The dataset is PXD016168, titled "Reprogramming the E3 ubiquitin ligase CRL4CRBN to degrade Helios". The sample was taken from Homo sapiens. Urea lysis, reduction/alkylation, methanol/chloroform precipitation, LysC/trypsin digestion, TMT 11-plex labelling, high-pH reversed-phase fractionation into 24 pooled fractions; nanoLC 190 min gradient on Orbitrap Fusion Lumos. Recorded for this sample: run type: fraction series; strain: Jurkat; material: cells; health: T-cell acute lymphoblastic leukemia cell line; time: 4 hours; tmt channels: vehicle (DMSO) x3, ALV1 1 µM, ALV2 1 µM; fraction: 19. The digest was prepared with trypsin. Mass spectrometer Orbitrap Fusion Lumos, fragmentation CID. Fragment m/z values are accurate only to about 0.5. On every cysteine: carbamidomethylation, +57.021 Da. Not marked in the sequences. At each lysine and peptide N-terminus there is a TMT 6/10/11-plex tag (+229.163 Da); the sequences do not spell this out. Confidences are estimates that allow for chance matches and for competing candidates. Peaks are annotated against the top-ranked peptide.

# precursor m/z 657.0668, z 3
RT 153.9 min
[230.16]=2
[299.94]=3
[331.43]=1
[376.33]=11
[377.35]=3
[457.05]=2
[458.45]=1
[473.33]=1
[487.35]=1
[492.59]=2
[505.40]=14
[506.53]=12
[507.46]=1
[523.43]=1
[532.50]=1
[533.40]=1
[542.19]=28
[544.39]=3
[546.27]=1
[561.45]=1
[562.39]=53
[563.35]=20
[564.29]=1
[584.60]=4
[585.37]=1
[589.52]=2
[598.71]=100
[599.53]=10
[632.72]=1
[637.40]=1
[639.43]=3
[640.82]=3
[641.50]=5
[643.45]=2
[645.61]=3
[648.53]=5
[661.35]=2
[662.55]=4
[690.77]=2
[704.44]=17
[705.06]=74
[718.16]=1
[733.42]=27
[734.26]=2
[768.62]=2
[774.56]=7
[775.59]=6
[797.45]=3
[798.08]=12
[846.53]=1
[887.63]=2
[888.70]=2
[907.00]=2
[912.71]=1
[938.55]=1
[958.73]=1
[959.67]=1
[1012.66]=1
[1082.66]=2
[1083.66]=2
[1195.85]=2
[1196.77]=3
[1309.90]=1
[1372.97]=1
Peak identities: 299.94 is b3^2, 376.33 is y1, 377.35 is y1 13C, 457.05 is b7^2, 505.40 is y2, 542.19 is b9^2, 544.39 is y3-18, 562.39 is y3, 563.35 is y3 13C, 598.71 is b10^2, 643.45 is y4-18, 704.44 is b12^2, 733.42 is b13^2, 774.56 is y5, 797.45 is b14^2, 887.63 is y6, 888.70 is y6 13C, 1082.66 is b9
Leading candidate: RPN(deam)GVSAVALLVGEK (85%)
Calculated mass: 1968.1774 Da | Precursor error: +0.6 ppm | Cleavages seen: 7 of 14 | Protein match: Splicing factor C9orf78 (C9orf78, Q9NZ63) | Protein positions: 43-57 | Species: Homo sapiens | Precursor neutral mass: 1968.179 Da | Order taken from the database: R1-N3, G4-A7, V8-A9, L11-V12